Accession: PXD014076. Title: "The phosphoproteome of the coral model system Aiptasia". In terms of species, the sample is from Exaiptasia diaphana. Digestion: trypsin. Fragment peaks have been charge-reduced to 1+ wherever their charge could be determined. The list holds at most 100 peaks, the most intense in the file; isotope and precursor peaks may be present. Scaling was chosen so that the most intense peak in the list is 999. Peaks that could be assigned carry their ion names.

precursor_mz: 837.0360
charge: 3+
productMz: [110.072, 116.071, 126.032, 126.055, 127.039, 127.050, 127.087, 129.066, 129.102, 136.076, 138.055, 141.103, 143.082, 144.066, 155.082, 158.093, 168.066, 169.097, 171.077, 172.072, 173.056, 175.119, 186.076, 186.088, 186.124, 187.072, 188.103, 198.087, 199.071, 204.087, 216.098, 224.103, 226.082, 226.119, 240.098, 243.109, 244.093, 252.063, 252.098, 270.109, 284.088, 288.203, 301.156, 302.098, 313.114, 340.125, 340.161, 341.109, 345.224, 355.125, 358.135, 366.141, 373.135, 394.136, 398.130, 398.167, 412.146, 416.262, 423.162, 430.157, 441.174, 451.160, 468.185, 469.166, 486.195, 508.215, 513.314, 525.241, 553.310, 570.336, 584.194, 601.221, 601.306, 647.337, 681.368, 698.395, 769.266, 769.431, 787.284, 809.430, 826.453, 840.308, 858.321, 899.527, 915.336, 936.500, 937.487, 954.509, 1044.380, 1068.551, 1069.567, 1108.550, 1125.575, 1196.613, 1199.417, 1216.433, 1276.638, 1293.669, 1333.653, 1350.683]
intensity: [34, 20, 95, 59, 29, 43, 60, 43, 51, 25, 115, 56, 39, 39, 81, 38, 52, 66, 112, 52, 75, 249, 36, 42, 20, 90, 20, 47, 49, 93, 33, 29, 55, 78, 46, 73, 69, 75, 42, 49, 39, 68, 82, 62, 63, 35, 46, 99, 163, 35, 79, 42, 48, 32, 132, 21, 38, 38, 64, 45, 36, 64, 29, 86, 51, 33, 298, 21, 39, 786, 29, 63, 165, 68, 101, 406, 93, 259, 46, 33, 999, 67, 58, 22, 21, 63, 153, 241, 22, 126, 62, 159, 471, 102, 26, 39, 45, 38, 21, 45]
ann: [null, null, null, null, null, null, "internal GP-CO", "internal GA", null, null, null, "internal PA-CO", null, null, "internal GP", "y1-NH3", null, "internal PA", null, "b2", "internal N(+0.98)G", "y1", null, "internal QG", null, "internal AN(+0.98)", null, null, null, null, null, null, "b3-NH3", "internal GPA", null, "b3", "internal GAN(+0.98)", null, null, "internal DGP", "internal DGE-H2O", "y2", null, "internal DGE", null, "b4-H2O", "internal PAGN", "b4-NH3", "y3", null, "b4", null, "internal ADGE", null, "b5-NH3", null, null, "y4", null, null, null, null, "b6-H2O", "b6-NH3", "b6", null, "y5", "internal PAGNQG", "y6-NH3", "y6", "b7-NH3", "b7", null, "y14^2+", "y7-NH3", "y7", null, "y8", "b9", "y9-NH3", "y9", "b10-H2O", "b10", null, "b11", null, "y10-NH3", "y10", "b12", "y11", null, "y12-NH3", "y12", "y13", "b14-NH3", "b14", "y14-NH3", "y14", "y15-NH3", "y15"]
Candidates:
1. NGAN(+0.98)GADGEAGEDGPAGNQGAQGPAGLR, weak
2. N(+0.98)GANGADGEAGEDGPAGNQGAQGPAGLR, very weak